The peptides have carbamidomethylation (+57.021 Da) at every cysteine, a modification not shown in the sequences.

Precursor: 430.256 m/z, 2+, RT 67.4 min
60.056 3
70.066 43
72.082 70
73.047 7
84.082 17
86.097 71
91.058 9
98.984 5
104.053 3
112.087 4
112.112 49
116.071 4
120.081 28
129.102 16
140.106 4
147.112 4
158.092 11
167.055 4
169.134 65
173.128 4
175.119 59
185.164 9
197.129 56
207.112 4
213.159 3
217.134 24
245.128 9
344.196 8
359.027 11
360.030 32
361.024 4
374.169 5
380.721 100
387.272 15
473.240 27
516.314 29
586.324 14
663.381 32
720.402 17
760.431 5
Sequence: VPFELVR (prob. 65%); alternatively VFPELVR (prob. 10%); alternatively none of these (prob. 25%)
Two adjacent residues could be the other way round.
Measured neutral mass: 858.497 Da
Matched peaks (best match): 175.119 -> y1, 387.272 -> y3, 516.314 -> y4, 663.381 -> y5, 760.431 -> y6, 380.721 -> y6 2+, 197.129 -> b2, 344.196 -> b3, 473.240 -> b4, 586.324 -> b5, 158.092 -> y1-NH3, 169.134 -> a2, 185.164 -> LV-CO internal, 213.159 -> LV internal, 217.134 -> PF-CO internal, 245.128 -> PF internal, 374.169 -> PFE internal, 70.066 -> immonium P, 72.082 -> immonium V, 86.097 -> immonium L/I, 112.087 -> immonium R-NH3, 120.081 -> immonium F

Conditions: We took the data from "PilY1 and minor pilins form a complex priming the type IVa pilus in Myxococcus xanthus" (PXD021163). Sample: Myxococcus xanthus DK 1622. Protease used: trypsin. The mass spectrometer used for acquisition was Q Exactive.